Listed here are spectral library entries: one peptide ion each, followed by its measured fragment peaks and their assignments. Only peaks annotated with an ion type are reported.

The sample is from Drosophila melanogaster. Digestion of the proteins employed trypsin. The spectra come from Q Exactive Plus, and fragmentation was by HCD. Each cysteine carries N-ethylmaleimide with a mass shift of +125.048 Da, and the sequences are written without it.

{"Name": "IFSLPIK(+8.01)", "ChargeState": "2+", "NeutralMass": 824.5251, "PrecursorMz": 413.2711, "mz_array": [70.066, 86.097, 120.081, 137.117, 155.127, 183.149, 211.144, 233.165, 261.160, 298.177, 330.181, 347.254, 348.192, 356.728, 365.264, 478.349, 565.380, 694.438, 712.449], "intensity_array": [4, 100, 21, 2, 7, 4, 3, 31, 7, 3, 2, 2, 1, 1, 30, 3, 26, 2, 15], "label": ["imm P", "imm L/I", "imm F", "y1-H2O", "y1", "internal-LP-CO", "internal-LP", "a2", "b2", "internal-SLP", "b3-H2O", "y3-H2O", "b3", "y6++", "y3", "y4", "y5", "y6-H2O", "y6"]}
How sure: near certain

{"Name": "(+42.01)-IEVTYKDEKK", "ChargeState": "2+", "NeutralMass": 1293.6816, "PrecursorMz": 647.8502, "mz_array": [102.055, 128.107, 129.103, 130.087, 136.076, 147.113, 257.149, 267.134, 275.208, 285.145, 384.214, 386.240, 404.252, 505.780, 519.279, 638.844, 810.441, 873.435, 891.449, 911.485, 1010.554, 1020.489, 1130.571, 1139.592], "intensity_array": [2, 9, 13, 5, 3, 12, 5, 5, 4, 14, 3, 2, 3, 2, 3, 100, 3, 2, 2, 9, 10, 2, 2, 3], "label": ["imm E", "a1", "y1-H2O", "y1-NH3", "imm Y", "y1", "a2", "b2-H2O", "y2", "b2", "b3", "y3-H2O", "y3", "y8++", "y4", "p-H2O++", "y6", "b7-H2O", "b7", "y7", "y8", "b8", "b9-H2O", "y9"]}
How sure: very likely

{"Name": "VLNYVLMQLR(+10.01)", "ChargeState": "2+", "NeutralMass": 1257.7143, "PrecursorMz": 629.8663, "mz_array": [87.056, 101.072, 136.076, 185.128, 185.165, 200.139, 213.160, 228.135, 250.119, 278.114, 298.212, 327.203, 377.182, 391.198, 426.270, 462.272, 473.239, 490.269, 557.311, 561.342, 589.336, 670.395, 769.463, 932.526, 1029.546, 1046.570, 1159.652], "intensity_array": [11, 5, 21, 16, 100, 5, 58, 14, 23, 13, 8, 37, 14, 7, 11, 11, 5, 14, 32, 3, 4, 78, 64, 36, 5, 69, 5], "label": ["imm N", "imm Q", "imm Y", "y1", "a2", "internal-LN-CO", "b2", "internal-LN", "internal-NY-CO", "internal-NY", "y2", "b3", "internal-NYV", "internal-LNY", "y3", "a4", "b4-NH3", "b4", "y4", "a5", "b5", "y5", "y6", "y7", "y8-NH3", "y8", "y9"]}
How sure: near certain

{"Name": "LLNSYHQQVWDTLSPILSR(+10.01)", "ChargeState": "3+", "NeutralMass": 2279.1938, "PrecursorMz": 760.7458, "mz_array": [159.092, 183.149, 185.128, 187.144, 197.129, 199.181, 201.124, 211.144, 215.139, 217.082, 227.176, 272.159, 298.194, 302.114, 341.219, 341.710, 385.151, 385.244, 403.162, 492.747, 498.328, 542.283, 595.381, 635.324, 682.413, 692.837, 728.373, 734.355, 743.359, 795.497, 856.436, 896.545, 993.566, 1011.572, 1019.012, 1027.523, 1066.535, 1083.559, 1179.642, 1197.652, 1269.641, 1384.669, 1467.703], "intensity_array": [31, 4, 8, 7, 5, 37, 6, 4, 25, 6, 20, 6, 12, 7, 5, 4, 8, 8, 7, 10, 6, 4, 77, 9, 100, 7, 5, 11, 15, 33, 6, 31, 7, 41, 12, 21, 6, 51, 7, 29, 7, 5, 5], "label": ["imm W", "internal-PI-CO", "y1", "internal-TL-CO", "internal-TL-H2O", "a2", "internal-LS", "internal-PI", "internal-TL", "internal-DT", "b2", "y2", "y5++", "internal-WD", "b3", "y6++", "internal-WDT-H2O", "y3", "internal-WDT", "b8++", "y4", "b9++", "y5", "b10++", "y6", "b11++", "b6", "b12-H2O++", "b12++", "y7", "b7", "y8", "y9-H2O", "y9", "y17-NH3++", "y17++", "b9-NH3", "b9", "y10-H2O", "y10", "b10", "b11", "b12-H2O"]}
How sure: very likely

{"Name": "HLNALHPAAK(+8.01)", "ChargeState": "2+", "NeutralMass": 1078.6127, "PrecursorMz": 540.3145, "mz_array": [86.097, 87.056, 110.072, 137.117, 141.102, 155.127, 169.097, 185.128, 208.154, 223.156, 226.164, 235.119, 240.134, 251.151, 297.202, 299.171, 322.189, 343.691, 347.183, 365.194, 376.243, 392.218, 394.254, 408.236, 418.731, 427.736, 436.230, 463.254, 471.784, 521.319, 531.311, 549.315, 644.399, 658.379, 668.360, 686.374, 715.434, 812.454, 829.478, 854.463, 925.501, 942.562], "intensity_array": [10, 2, 100, 15, 2, 12, 5, 17, 6, 64, 21, 3, 10, 80, 6, 3, 2, 19, 7, 5, 4, 6, 61, 3, 3, 29, 17, 31, 5, 6, 21, 18, 5, 14, 2, 33, 11, 4, 61, 4, 3, 23], "label": ["imm L/I", "imm N", "imm H", "y1-H2O", "internal-PA-CO", "y1", "internal-PA", "internal-AL", "y2-H2O", "a2", "y2", "internal-HP", "internal-PAA", "b2", "y3", "internal-LNA", "internal-ALH", "b6++", "b3-H2O", "b3", "y4-H2O", "b7++", "y4", "a4", "b8-H2O++", "b8++", "b4", "b9++", "y9++", "a5", "y5", "b5", "y6", "a6", "b6-H2O", "b6", "y7", "y8-NH3", "y8", "b8", "b9", "y9"]}
How sure: near certain